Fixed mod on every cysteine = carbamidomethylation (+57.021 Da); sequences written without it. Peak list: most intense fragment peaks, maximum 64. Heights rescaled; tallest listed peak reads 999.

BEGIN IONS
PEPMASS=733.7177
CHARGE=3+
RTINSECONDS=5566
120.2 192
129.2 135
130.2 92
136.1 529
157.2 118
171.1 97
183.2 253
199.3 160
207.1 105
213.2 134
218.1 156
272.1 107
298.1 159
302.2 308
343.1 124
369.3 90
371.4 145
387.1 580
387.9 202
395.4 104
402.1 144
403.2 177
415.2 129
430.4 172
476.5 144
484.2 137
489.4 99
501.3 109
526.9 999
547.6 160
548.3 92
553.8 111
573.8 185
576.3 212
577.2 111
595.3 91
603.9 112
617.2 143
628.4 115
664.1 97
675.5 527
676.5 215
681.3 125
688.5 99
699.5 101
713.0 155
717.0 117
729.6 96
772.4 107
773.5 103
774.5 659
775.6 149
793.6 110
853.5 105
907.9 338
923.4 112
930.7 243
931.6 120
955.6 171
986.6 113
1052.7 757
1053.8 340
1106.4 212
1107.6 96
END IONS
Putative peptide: YAGEFAAPDLAYGVVVSSAIAK (prob. 0.90)
Modifications: none | Molecular formula: C102H155N23O31 | Calculated monoisotopic mass: 2198.1259 Da | Mass error: +2.4 ppm | Matched intensity: 34% | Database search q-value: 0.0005 | Residues the ladder does not order: Y1-A11, A19-I20, A21-K22
Ions assigned: 120.2 = imm(F), 136.1 = imm(Y), 207.1 = a2, 218.1 = y2, 387.9 = y8^2, 402.1 = y4, 403.2 = b4-18, 489.4 = y5, 547.6 = y11^2, 553.8 = b11^2, 576.3 = y6, 664.1 = b13^2, 675.5 = y7, 676.5 = y7 iso1, 774.5 = y8, 775.6 = y8 iso1, 930.7 = y10, 931.6 = y10 iso1, 1106.4 = b11

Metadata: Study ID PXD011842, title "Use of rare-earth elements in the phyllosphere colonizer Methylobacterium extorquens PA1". Sample species: Methylorubrum extorquens PA1. Sample conditions: strain: PA1; material: bacterial cells. The proteins were cleaved with trypsin. Spectra were acquired by HCD fragmentation; the instrument was Orbitrap Fusion. Fragment masses are of low resolution, good to about 0.5 m/z.